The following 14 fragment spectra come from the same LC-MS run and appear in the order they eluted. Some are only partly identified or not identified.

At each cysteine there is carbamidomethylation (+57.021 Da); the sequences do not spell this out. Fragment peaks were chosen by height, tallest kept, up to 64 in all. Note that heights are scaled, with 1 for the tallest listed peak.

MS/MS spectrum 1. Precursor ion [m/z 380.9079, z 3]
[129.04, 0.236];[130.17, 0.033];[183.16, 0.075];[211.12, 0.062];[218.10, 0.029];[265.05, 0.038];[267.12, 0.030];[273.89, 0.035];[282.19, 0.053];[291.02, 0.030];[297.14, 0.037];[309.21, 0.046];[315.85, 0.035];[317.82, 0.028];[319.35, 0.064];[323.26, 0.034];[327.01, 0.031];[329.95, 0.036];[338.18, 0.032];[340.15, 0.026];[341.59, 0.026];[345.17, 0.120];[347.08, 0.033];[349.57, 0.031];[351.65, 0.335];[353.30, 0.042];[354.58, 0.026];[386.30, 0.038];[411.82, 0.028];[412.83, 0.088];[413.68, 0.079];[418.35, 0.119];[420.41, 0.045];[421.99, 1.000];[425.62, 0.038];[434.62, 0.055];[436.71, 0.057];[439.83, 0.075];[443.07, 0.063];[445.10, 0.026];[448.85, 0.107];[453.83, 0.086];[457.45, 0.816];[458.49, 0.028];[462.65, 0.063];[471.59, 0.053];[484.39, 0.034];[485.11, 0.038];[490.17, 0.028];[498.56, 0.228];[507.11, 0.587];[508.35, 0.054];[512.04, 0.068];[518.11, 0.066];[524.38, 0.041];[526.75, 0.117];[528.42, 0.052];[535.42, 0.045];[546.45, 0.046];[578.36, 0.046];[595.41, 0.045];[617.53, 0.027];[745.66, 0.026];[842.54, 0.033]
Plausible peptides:
1. KVAPGAAKVTKA - 99%
Calculated monoisotopic mass: 1139.7026 Da | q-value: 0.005 | Peptide ends: one end was not made by the enzyme
Matched peaks:
- y2, 218.10
- y7^2, 345.17
- b11^3, 351.65
- y9-H2O^2, 412.83
- y4, 418.35
- y9^2, 421.99
- y10^2, 457.45
- y11^2, 507.11
- b6, 524.38
- b11^2, 526.75
- y5, 546.45
- b7, 595.41
- y6, 617.53
- y9, 842.54

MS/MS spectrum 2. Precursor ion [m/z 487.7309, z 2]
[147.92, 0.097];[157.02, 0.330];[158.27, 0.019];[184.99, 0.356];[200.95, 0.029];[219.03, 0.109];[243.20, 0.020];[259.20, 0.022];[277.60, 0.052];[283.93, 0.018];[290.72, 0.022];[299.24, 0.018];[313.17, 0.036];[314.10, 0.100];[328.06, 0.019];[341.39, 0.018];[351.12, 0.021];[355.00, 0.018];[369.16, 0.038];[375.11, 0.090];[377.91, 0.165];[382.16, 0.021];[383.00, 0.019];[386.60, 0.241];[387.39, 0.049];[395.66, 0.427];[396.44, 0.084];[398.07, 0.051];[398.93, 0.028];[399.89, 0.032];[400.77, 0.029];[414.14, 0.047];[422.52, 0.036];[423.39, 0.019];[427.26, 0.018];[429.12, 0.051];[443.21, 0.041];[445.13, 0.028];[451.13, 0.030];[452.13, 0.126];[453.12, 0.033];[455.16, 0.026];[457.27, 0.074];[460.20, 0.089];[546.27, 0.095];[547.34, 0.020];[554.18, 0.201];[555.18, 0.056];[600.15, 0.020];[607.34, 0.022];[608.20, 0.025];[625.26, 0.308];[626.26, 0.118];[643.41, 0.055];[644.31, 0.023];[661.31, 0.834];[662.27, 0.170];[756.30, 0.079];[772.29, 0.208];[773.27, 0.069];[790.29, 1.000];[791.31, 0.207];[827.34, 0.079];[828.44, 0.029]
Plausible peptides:
1. AIEN(deam)GNRAE - 98%
Calculated monoisotopic mass: 973.4465 Da | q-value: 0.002
Matched peaks:
- y1, 147.92
- a2, 157.02
- b2, 184.99
- y2-H2O, 200.95
- y2, 219.03
- b3, 314.10
- y3, 375.11
- y7-H2O^2, 386.60
- y7^2, 395.66
- b4, 429.12
- y8^2, 452.13
- y5, 546.27
- y5 13C, 547.34
- y6, 661.31
- y6 13C, 662.27
- b7, 756.30
- y7-H2O, 772.29
- y7, 790.29
- y7 13C, 791.31
- b8, 827.34
- b8 13C, 828.44

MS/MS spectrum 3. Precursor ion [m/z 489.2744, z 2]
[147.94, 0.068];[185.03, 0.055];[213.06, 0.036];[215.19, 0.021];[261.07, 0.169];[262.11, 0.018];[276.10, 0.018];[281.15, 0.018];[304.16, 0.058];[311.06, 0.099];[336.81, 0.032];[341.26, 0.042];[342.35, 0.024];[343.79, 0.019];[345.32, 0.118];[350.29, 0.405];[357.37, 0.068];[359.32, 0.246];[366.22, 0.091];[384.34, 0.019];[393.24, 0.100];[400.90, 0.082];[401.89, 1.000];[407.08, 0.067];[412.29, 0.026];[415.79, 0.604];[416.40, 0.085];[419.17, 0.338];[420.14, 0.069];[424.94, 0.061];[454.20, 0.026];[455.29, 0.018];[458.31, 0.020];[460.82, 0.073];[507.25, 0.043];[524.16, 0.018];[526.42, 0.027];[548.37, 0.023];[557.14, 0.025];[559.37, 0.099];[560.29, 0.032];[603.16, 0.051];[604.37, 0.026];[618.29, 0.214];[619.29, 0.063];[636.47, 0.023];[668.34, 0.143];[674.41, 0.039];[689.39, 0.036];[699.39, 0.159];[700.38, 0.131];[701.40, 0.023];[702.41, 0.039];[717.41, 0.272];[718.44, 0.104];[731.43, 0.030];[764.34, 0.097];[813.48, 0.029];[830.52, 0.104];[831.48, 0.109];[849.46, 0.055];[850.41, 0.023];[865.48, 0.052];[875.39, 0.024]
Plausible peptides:
1. RFN(deam)AKVIE - 99%
Calculated monoisotopic mass: 976.5342 Da | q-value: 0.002
Matched peaks:
- y1, 147.94
- y2, 261.07
- b2, 304.16
- b6-H2O^2, 350.29
- b6^2, 359.32
- b7^2, 415.79
- b3, 419.17
- b3 13C, 420.14
- y5, 559.37
- y5 13C, 560.29
- b5, 618.29
- b5 13C, 619.29
- y6, 674.41
- a6, 689.39
- b6-H2O, 699.39
- b6, 717.41
- b6 13C, 718.44
- b7-NH3, 813.48
- b7, 830.52

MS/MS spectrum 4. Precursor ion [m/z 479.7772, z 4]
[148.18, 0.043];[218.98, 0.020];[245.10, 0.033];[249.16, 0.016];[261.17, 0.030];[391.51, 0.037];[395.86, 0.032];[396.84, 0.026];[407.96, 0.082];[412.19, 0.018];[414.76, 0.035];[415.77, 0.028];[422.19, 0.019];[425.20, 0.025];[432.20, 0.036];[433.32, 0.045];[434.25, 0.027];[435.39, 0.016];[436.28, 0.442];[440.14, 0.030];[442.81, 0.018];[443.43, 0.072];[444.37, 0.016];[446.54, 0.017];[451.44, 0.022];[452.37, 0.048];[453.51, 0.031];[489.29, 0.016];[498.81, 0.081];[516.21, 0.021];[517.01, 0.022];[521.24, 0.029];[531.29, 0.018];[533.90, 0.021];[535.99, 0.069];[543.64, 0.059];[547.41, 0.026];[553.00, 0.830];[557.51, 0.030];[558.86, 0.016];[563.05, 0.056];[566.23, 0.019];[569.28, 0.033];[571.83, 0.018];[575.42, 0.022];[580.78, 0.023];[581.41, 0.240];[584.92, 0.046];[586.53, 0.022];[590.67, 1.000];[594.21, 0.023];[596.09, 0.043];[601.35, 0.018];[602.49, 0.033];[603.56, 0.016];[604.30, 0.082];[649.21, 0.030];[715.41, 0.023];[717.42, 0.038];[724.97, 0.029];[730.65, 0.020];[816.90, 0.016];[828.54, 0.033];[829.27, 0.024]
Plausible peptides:
1. HAIRQAILQHKPVYIE - 90%
Calculated monoisotopic mass: 1915.0792 Da | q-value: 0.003 | Peptide ends: one end was not made by the enzyme
Matched peaks:
- y1, 148.18
- y2, 261.17
- y10-H2O^3, 407.96
- b8^2, 452.37
- b14^3, 553.00
- b15^3, 590.67
- b14^2, 828.54

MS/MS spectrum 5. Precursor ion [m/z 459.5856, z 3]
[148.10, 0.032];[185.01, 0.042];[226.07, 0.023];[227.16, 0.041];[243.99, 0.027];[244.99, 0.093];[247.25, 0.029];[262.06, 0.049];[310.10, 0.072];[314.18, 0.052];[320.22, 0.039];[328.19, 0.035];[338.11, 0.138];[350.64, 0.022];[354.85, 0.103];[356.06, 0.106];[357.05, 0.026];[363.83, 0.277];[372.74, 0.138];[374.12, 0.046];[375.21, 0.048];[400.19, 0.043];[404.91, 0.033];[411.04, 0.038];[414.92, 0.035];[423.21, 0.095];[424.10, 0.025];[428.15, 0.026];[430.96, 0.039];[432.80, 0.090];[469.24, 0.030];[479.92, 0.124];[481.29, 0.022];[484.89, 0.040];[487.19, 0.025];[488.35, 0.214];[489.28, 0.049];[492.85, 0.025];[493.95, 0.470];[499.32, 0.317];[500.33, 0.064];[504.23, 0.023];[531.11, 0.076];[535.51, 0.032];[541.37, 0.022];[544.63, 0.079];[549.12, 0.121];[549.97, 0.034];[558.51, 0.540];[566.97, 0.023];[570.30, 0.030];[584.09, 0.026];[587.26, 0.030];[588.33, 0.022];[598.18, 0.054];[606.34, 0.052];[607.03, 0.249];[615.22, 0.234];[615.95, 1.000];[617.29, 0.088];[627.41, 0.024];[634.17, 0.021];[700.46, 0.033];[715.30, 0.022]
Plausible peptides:
1. N(deam)GKVVKVFIENE - 95%
Calculated monoisotopic mass: 1375.7347 Da | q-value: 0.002
Matched peaks:
- y1, 148.10
- y2-NH3, 244.99
- y2, 262.06
- b7-H2O^2, 354.85
- b7^2, 363.83
- b10^3, 372.74
- b4, 400.19
- b9^2, 493.95
- b5, 499.32
- b5 13C, 500.33
- y4, 504.23
- b10^2, 558.51
- b11^2, 615.22
- b6, 627.41

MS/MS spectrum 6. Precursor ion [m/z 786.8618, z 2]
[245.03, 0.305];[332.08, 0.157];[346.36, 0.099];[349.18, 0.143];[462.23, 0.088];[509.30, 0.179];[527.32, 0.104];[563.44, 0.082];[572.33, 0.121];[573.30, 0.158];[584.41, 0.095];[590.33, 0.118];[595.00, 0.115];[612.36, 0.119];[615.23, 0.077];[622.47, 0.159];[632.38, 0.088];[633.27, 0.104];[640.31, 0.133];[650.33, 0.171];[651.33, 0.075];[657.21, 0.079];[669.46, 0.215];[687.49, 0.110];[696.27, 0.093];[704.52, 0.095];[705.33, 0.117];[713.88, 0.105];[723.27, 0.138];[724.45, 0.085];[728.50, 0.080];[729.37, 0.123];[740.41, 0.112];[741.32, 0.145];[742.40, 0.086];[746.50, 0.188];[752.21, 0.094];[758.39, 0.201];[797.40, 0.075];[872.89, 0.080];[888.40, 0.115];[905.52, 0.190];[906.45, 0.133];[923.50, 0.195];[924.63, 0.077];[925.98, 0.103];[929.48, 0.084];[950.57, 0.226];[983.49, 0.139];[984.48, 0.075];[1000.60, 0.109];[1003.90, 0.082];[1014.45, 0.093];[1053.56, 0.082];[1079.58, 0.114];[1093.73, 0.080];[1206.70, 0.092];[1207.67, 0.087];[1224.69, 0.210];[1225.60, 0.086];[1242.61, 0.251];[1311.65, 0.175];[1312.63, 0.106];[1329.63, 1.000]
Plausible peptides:
1. EAKNFN(deam)AFSTLSNE - 95%
Calculated monoisotopic mass: 1571.7104 Da | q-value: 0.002
Matched peaks:
- y2-NH3, 245.03
- y3, 349.18
- y4, 462.23
- y5, 563.44
- b5-H2O, 572.33
- b5-NH3, 573.30
- b5, 590.33
- y6-H2O, 632.38
- y6-NH3, 633.27
- y6, 650.33
- y6 13C, 651.33
- b6, 705.33
- b7-H2O, 758.39
- y7, 797.40
- b8-H2O, 905.52
- b8, 923.50
- b8 13C, 924.63
- y9, 983.49
- y9 13C, 984.48
- b11-H2O, 1206.70
- b11-H2O 13C, 1207.67
- b11, 1224.69
- b11 13C, 1225.60
- b12, 1311.65
- b12 13C, 1312.63

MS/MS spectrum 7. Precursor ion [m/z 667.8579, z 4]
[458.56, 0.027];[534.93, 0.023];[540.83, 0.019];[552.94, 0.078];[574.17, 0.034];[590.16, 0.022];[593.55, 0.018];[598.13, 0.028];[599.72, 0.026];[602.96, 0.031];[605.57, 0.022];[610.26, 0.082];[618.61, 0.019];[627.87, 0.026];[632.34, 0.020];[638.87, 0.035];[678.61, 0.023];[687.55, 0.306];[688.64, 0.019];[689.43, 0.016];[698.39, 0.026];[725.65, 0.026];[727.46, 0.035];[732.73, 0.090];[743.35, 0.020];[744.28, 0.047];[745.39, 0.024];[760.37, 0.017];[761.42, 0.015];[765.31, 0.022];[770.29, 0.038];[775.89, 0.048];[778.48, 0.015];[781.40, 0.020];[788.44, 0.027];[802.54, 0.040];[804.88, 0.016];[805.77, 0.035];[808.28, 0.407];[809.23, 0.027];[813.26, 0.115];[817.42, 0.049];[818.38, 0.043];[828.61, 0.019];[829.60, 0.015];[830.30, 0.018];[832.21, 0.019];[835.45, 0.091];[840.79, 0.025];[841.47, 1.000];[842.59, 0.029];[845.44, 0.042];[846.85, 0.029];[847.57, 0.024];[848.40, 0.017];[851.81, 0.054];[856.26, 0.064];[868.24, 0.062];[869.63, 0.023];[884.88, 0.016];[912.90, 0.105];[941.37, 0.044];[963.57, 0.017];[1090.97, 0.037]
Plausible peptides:
1. LDIPAVNRRTSIICTIGPKSN(deam)NVE - 40%
2. LDIPAVNRRTSIICTIGPKSNN(deam)VE - 40%
The peaks do not settle the modification site.
Matched peaks (top candidate):
- y11^2, 610.26
- y18^3, 687.55
- y7, 788.44
- y15^2, 817.42
- b23-H2O^3 or b23-NH3^3, 835.45
- b23^3, 841.47
- y8, 845.44
- b16^2, 912.90

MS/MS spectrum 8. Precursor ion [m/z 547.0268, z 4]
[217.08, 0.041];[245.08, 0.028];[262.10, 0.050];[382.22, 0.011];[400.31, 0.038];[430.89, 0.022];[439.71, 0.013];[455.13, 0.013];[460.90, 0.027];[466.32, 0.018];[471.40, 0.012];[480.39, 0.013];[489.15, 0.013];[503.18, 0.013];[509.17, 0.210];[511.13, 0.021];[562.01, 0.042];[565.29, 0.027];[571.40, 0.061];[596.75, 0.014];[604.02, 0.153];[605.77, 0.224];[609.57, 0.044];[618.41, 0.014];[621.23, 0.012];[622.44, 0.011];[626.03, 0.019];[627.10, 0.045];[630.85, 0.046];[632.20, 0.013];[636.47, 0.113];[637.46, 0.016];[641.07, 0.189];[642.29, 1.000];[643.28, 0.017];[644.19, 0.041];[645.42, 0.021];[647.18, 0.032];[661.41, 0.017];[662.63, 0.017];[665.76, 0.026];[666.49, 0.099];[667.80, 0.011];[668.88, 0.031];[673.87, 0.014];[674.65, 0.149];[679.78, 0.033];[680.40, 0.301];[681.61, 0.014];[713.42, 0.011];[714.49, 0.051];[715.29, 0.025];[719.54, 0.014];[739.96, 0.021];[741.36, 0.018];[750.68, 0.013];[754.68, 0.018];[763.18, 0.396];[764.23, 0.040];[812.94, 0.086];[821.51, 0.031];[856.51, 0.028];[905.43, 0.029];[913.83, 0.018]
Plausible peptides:
1. FNN(deam)GKVPFASAMVGKAFRNE - 60%
2. FN(deam)NGKVPFASAMVGKAFRNE - 20%
The peaks do not settle the modification site.
Matched peaks (top candidate):
- y8^2, 460.90
- y14^3, 509.17
- y4, 565.29
- y17^3, 604.02
- y11^2, 605.77
- y12^2, 641.07
- y18^3 or b18^3, 642.29
- b6-NH3, 644.19
- y19^3 or b19^3, 680.40
- y13^2, 714.49
- y14^2, 763.18
- y7, 821.51
- b8, 905.43

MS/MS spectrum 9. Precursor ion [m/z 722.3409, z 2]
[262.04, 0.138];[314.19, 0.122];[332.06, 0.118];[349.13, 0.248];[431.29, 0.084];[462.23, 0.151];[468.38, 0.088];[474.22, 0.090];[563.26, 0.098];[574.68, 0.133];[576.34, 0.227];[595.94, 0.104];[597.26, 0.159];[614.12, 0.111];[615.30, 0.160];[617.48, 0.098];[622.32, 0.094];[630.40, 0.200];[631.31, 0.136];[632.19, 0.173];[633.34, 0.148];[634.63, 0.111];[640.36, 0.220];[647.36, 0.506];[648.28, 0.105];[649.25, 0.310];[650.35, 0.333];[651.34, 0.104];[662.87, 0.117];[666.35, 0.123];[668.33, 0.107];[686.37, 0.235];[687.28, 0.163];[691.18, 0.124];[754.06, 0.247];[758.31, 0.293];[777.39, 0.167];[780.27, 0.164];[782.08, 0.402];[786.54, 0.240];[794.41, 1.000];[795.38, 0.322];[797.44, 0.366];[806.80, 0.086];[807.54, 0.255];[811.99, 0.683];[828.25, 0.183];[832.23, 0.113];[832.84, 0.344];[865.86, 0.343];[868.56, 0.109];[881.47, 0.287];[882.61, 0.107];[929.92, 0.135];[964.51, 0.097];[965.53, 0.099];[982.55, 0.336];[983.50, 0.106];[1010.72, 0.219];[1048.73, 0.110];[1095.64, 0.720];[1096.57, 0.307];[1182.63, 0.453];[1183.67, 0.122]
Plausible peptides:
1. AKNFN(deam)AFSTLSNE - 95%
Calculated monoisotopic mass: 1442.6678 Da
Matched peaks:
- y2, 262.04
- b3, 314.19
- y3, 349.13
- y4, 462.23
- y5, 563.26
- b5, 576.34
- b6-NH3, 630.40
- b6, 647.36
- b6 13C, 648.28
- y6, 650.35
- y6 13C, 651.34
- b7-NH3, 777.39
- b7, 794.41
- b7 13C, 795.38
- y7, 797.44
- y8, 868.56
- b8, 881.47
- b8 13C, 882.61
- b9-H2O, 964.51
- b9-NH3, 965.53
- b9, 982.55
- y9, 983.50
- b10, 1095.64
- b10 13C, 1096.57
- b11, 1182.63
- b11 13C, 1183.67

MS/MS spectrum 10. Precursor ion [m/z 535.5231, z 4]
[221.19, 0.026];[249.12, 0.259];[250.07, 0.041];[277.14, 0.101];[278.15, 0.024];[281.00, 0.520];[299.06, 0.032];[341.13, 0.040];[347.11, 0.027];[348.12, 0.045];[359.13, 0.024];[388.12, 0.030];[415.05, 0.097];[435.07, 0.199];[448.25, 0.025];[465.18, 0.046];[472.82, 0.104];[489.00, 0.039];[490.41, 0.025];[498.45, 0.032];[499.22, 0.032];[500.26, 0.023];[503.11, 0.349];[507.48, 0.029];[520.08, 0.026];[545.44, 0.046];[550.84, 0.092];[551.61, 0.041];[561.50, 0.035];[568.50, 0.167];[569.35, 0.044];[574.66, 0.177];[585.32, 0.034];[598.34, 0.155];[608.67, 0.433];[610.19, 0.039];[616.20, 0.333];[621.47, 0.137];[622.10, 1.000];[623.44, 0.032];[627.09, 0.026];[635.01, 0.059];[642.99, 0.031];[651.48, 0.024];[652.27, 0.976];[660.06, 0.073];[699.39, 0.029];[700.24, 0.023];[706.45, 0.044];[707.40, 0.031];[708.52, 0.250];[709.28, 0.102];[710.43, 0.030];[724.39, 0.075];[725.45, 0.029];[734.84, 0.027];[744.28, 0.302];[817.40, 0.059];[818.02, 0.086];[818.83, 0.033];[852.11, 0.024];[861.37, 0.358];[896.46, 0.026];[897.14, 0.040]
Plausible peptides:
1. YLAASFALSN(deam)GDRPHLMKF - 85%
Calculated monoisotopic mass: 2138.0619 Da | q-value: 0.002
Matched peaks:
- a2, 249.12
- b2, 277.14
- b3, 348.12
- y11^3, 435.07
- y12^3, 472.82
- y9^2, 550.84
- y15-H2O^3, 568.50
- y15^3, 574.66
- y16^3, 598.34
- y10^2, 608.67
- b17^3, 616.20
- y17^3, 622.10
- y11^2, 652.27
- y12^2, 708.52
- b7, 724.39
- b7 13C, 725.45
- y13^2, 744.28
- y14^2, 817.40
- y15^2, 861.37

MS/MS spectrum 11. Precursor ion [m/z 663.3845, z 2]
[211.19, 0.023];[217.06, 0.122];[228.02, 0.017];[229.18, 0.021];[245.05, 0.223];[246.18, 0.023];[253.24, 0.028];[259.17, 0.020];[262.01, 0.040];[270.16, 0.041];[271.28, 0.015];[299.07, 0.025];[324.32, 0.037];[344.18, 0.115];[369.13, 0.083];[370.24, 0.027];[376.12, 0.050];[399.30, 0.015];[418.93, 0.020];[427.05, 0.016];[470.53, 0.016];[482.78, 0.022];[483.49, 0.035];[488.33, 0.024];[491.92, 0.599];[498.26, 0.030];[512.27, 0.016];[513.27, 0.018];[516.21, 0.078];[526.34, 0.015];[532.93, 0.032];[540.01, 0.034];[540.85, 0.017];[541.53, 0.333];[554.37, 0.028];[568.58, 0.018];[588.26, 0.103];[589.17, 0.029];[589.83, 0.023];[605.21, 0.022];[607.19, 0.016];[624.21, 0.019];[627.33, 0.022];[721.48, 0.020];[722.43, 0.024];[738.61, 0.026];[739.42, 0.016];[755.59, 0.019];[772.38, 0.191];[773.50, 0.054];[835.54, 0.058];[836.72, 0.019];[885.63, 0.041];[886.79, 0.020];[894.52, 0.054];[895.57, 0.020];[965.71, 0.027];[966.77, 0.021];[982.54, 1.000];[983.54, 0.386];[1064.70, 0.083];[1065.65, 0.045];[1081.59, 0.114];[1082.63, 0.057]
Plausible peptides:
1. IMVPLLARGLNE - 99%
Calculated monoisotopic mass: 1324.7537 Da | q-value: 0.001 | Peptide ends: one end was not made by the enzyme
Matched peaks:
- a2, 217.06
- b2, 245.05
- y2, 262.01
- b3, 344.18
- y9^2, 491.92
- y10^2, 541.53
- b5, 554.37
- y5, 588.26
- y5 13C, 589.17
- y7, 772.38
- y7 13C, 773.50
- b8, 894.52
- b8 13C, 895.57
- y9, 982.54
- y9 13C, 983.54
- b10, 1064.70
- b10 13C, 1065.65
- y10, 1081.59
- y10 13C, 1082.63

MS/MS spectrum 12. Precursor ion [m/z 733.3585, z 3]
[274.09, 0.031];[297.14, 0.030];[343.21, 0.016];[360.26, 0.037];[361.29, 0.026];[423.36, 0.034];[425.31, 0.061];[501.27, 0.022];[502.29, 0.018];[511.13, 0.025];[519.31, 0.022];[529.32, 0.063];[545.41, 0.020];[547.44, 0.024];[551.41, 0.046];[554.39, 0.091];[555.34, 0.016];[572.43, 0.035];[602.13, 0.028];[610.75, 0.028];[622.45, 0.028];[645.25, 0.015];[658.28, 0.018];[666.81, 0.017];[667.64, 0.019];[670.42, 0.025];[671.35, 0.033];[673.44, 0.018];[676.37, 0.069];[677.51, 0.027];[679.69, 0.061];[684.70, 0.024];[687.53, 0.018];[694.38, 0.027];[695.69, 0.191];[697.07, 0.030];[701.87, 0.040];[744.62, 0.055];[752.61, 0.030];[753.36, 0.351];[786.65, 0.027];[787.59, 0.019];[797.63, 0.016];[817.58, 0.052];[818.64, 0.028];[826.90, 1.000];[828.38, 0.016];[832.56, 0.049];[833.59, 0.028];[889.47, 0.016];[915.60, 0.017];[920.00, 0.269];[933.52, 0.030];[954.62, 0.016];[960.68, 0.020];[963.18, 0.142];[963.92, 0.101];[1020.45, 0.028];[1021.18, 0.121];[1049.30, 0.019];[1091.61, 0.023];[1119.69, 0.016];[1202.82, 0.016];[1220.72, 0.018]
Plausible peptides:
1. TGDSWFN(deam)GLQMKLPAGAKFE - 80%
2. TGDSWFNGLQ(deam)MKLPAGAKFE - 15%
The peaks do not settle the modification site.
Matched peaks (top candidate):
- b3, 274.09
- y7^2, 360.26
- y3, 423.36
- b5-H2O, 529.32
- b5, 547.44
- y5, 551.41
- b10^2, 554.39
- y6, 622.45
- b6-H2O, 676.37
- b6-H2O 13C, 677.51
- b6, 694.38
- y13^2, 695.69
- y14^2, 753.36
- y15^2, 826.90
- y8, 832.56
- y8 13C, 833.59
- y17^2, 963.18
- y10, 1091.61

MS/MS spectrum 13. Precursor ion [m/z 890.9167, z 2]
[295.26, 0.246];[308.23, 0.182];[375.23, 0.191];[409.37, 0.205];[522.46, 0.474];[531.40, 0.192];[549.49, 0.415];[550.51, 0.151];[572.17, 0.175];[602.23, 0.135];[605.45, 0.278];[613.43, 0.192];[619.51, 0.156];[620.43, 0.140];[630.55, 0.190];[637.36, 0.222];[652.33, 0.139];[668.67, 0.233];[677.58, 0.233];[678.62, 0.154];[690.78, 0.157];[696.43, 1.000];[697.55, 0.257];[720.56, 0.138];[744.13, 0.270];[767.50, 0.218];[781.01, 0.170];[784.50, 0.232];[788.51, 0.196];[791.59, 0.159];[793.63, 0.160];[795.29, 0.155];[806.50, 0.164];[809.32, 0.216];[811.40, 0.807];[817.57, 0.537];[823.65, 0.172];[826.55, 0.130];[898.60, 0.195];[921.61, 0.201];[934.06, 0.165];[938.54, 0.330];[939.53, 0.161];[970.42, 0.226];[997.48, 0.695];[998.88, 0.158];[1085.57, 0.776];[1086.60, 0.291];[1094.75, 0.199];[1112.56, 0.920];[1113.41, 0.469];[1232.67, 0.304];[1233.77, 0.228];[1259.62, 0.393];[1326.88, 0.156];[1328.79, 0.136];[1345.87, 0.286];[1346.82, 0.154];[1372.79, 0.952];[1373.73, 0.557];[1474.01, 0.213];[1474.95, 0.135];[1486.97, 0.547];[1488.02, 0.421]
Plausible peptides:
1. FCKLFN(deam)SVDFLNFE - 99%
Calculated monoisotopic mass: 1779.8178 Da | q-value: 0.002
Matched peaks:
- y2, 295.26
- b2, 308.23
- y3, 409.37
- y4, 522.46
- b4-H2O, 531.40
- b4, 549.49
- b4 13C, 550.51
- b10^2, 630.55
- y5-NH3, 652.33
- b5, 696.43
- b5 13C, 697.55
- b12^2, 744.13
- y6-NH3, 767.50
- y6, 784.50
- b6-H2O, 793.63
- b6, 811.40
- y13^2 or b13^2, 817.57
- b7, 898.60
- y8, 970.42
- b8, 997.48
- y9, 1085.57
- y9 13C, 1086.60
- b9-H2O, 1094.75
- b9, 1112.56
- b9 13C, 1113.41
- y10, 1232.67
- y10 13C, 1233.77
- b10, 1259.62
- y11-NH3, 1328.79
- y11, 1345.87
- y11 13C, 1346.82
- b11, 1372.79
- b11 13C, 1373.73
- y12, 1474.01
- y12 13C, 1474.95
- b12, 1486.97
- b12 13C, 1488.02

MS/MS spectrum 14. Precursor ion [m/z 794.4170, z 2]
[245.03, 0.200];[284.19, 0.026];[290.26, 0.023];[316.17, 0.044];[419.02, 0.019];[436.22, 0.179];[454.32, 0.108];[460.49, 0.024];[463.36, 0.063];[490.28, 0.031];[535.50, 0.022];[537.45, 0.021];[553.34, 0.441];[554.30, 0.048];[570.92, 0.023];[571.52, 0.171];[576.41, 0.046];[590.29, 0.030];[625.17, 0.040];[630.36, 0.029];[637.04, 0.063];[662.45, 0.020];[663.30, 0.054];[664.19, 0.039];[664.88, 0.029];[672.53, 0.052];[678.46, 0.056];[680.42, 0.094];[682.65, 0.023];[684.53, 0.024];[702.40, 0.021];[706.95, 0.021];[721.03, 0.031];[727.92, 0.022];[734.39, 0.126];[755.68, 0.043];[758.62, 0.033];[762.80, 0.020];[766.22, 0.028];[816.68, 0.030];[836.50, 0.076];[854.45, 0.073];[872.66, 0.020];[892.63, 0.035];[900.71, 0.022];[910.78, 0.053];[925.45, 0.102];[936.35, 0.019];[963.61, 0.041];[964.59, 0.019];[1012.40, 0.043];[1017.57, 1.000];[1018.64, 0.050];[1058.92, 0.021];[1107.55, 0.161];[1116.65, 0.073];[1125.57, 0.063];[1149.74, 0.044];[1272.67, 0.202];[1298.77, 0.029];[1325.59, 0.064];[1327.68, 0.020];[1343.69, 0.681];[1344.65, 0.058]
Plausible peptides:
1. (+26)-VASSTVPSVASIFAPE - 75%
Matched peaks:
- y2, 245.03
- b3, 284.19
- y3, 316.17
- b5-H2O, 454.32
- b6-H2O, 553.34
- y5, 576.41
- y6, 663.30
- y7, 734.39
- b9-H2O, 836.50
- b9, 854.45
- b10, 925.45
- b11, 1012.40
- y10, 1017.57
- y10 13C, 1018.64
- b12-H2O, 1107.55
- y11, 1116.65
- b12, 1125.57
- b13, 1272.67
- b14, 1343.69
- b14 13C, 1344.65

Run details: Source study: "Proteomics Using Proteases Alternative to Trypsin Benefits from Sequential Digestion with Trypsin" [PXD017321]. Sample source (organism): Schizosaccharomyces pombe OY26. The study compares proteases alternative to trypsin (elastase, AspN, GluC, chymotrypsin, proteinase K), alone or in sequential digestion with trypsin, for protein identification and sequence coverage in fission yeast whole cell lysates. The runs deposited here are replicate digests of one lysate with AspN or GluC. Sample conditions: strain: oy26; material: whole cell lysate; extract: in-gel digest with GluC. The protein sample was treated with Glu-C for digestion. Data were collected with CID fragmentation on LTQ Orbitrap Elite. Low-resolution MS/MS; allow 0.5 m/z on fragment masses.